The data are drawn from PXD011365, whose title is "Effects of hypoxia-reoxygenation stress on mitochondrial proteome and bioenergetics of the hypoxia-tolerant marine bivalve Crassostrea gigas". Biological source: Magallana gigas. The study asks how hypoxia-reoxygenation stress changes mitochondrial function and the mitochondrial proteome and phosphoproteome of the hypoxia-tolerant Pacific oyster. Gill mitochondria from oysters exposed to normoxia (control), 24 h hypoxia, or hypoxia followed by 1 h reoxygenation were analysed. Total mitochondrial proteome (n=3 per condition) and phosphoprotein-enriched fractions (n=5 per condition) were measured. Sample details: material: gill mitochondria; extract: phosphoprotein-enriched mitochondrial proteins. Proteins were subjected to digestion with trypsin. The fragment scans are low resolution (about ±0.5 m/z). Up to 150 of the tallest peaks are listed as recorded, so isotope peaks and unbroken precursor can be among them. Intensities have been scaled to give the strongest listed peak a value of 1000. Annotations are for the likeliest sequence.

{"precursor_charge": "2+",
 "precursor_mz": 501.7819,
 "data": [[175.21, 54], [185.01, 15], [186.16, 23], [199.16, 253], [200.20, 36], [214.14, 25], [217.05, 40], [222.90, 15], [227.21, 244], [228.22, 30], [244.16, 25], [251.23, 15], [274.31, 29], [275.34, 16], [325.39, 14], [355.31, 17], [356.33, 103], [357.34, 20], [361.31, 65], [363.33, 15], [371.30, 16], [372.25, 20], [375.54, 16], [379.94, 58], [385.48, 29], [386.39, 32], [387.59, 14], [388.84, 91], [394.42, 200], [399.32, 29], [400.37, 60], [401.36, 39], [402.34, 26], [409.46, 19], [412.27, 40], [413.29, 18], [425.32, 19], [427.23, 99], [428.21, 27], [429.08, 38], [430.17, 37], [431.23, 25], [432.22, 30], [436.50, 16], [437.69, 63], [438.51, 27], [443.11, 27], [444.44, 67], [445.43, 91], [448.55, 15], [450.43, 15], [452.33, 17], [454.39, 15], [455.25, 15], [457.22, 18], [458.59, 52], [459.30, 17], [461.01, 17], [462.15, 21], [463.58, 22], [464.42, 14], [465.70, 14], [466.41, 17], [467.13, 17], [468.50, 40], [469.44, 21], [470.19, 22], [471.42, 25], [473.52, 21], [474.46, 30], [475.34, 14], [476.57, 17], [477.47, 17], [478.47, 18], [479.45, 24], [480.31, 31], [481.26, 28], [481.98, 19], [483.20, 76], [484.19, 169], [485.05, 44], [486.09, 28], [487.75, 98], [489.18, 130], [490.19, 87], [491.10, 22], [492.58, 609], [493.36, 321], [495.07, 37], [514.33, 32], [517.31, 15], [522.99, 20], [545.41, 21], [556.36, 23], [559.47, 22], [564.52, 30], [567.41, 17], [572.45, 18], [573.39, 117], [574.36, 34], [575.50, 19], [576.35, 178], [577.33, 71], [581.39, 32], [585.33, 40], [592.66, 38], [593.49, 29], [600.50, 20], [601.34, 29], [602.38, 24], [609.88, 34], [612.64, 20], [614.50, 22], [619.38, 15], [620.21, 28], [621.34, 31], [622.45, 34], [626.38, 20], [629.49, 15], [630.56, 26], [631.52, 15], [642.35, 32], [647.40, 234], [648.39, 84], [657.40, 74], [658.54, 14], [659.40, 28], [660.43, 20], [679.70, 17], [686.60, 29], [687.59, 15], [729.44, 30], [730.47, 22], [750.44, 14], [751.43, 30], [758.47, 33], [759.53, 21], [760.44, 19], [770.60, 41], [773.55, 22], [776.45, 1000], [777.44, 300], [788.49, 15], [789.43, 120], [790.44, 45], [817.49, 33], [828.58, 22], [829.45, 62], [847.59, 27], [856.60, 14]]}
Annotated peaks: y7 at 776.45, precursor-H2O^2 at 492.58, y7 M+1 at 777.44, a2 at 199.16, b2 at 227.21, y6 at 647.40, y5 at 576.35, y4 at 489.18, b3 at 356.33, b4 at 427.23, y8^2 at 445.43, y7^2 at 388.84, y6 M+1 at 648.39, y5 M+1 at 577.33, y3 at 361.31, y1 at 175.21, y7-H2O at 758.47, b6 at 642.35, b5 at 514.33, b7 at 729.44, y2 at 274.31, b4 M+1 at 428.21, b8 at 828.58, b3 M+1 at 357.34
Peptide call: LIEASQSVR (confident)
Modifications: none
Mass error: -1.3 ppm
Observed mass: 1001.549 Da
Residues the ladder does not order: none